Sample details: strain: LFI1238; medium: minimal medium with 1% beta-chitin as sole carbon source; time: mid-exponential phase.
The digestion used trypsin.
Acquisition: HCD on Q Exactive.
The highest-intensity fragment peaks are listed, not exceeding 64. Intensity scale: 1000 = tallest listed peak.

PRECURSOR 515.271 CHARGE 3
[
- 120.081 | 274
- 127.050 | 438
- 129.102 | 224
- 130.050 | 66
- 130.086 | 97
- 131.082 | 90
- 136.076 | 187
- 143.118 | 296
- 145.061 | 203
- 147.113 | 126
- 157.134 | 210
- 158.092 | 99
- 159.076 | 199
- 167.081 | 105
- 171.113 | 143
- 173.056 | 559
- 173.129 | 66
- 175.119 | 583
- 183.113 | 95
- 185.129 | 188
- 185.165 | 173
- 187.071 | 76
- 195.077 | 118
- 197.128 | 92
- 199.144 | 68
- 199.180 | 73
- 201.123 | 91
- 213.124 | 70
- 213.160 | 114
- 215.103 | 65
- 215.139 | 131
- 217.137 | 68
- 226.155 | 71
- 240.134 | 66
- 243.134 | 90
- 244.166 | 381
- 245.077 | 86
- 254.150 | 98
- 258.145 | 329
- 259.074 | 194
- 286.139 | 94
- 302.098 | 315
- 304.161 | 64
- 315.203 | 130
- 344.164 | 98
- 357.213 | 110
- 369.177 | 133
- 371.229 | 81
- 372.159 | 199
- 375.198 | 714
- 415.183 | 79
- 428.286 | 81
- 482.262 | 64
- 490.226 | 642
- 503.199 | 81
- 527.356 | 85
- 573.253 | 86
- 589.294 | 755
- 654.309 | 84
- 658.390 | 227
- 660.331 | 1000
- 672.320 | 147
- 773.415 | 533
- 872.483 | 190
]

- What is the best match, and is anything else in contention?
  GDEISAVVLAVDAER (99%)

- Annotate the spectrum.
  - y6, 660.331
- y5, 589.294
- y3, 375.198
- y4, 490.226
- y1, 175.119
- b2, 173.056
- y7, 773.415
- int SAV, 258.145
- b3, 302.098
- int AV-CO, 143.118
- int LA-CO, 157.134
- a2, 145.061
- int SA, 159.076
- y8, 872.483
- int LA, 185.129
- int VL-CO, 185.165
- b7, 672.320
- int AV, 171.113
- int EI-CO, 215.139
- int VL, 213.160
- int SAVV, 357.213
- y1-NH3, 158.092
- int IS-H2O, 183.113
- int AVD, 286.139
- int IS, 201.123
- int EI, 243.134
- int SA-CO, 131.082
- b6, 573.253
- int DE, 245.077
- b7-H2O, 654.309
- int ISAV, 371.229
- b4, 415.183
- int DA, 187.071
- int VV, 199.144
- int SAV-H2O, 240.134
- int IS-CO, 173.129
- int VD, 215.103
- y2, 304.161

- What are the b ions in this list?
  b2, b3, b4, b6 and b7.

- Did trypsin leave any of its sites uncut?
  No site was missed.